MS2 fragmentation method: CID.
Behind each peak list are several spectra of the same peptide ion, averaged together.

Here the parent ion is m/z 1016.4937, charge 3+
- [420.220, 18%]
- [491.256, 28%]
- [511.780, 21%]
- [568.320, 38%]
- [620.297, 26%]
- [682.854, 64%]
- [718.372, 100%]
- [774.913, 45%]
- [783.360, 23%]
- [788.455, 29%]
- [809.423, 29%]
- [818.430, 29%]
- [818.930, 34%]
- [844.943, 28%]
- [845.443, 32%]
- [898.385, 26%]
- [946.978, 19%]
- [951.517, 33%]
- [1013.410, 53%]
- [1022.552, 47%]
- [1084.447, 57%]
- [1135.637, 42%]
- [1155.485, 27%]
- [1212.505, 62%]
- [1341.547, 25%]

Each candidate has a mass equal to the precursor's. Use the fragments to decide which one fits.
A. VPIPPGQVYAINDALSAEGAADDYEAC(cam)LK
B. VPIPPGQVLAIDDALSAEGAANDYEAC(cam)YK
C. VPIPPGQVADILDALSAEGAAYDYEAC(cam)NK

Answer: A (VPIPPGQVYAINDALSAEGAADDYEAC(cam)LK).

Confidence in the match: 98%
Peak labels: [(420.220, "y3"), (491.256, "y4"), (620.297, "y5"), (783.360, "y6"), (788.455, "b8"), (898.385, "y7"), (951.517, "b9"), (1013.410, "y8"), (1022.552, "b10"), (1084.447, "y9"), (1135.637, "b11"), (1155.485, "y10"), (1212.505, "y11"), (1341.547, "y12")]